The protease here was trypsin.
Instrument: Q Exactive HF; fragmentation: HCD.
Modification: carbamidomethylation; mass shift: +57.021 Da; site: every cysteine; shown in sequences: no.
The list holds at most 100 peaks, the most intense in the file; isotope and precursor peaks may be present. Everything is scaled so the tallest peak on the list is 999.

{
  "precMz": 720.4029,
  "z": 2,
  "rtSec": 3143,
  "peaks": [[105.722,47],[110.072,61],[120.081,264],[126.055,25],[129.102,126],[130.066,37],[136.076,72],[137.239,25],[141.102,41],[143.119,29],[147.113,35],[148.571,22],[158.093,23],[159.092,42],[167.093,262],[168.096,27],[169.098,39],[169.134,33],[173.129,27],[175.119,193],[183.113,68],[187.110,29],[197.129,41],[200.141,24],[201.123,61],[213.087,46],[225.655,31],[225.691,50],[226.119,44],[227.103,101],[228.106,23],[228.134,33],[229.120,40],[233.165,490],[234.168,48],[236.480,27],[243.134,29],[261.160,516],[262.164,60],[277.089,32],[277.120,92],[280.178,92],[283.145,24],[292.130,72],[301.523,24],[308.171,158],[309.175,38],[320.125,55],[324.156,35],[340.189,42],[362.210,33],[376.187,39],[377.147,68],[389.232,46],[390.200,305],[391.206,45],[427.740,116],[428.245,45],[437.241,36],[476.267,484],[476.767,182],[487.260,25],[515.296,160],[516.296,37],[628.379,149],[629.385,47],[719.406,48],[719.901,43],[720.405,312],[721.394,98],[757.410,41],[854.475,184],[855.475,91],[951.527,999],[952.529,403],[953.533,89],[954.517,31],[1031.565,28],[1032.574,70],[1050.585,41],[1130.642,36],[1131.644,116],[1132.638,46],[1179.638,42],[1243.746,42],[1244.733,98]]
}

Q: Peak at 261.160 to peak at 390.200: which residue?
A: The residue matching the gap of 129.040 is glutamate (E), residue mass 129.043.

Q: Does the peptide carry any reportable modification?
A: Nope.

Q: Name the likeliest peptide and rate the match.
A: LFEVPPELPAATR (prob. 0.99)

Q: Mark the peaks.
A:
imm. F	120.081
internal-PA-CO	141.102
y1-NH3	158.093
internal-PA	169.098
internal-VP-CO	169.134
y1	175.119
internal-VP	197.129
internal-EV-CO	201.123
internal-PE	227.103
internal-PE iso1	228.106
internal-EV	229.120
a2	233.165
a2 iso1	234.168
internal-EL	243.134
b2	261.160
b2 iso1	262.164
internal-FE	277.120
internal-PPE	324.156
internal-PEL	340.189
a3	362.210
internal-FEV	376.187
b3	390.200
b3 iso1	391.206
y8(2+)	427.740
y8(2+) iso1	428.245
internal-PPEL	437.241
y9(2+)	476.267
y9(2+) iso1	476.767
y5	515.296
y5 iso1	516.296
y6	628.379
y6 iso1	629.385
y8	854.475
y8 iso1	855.475
y9	951.527
y9 iso1	952.529
y9 iso2	953.533
y11	1179.638

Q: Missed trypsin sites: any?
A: There are none.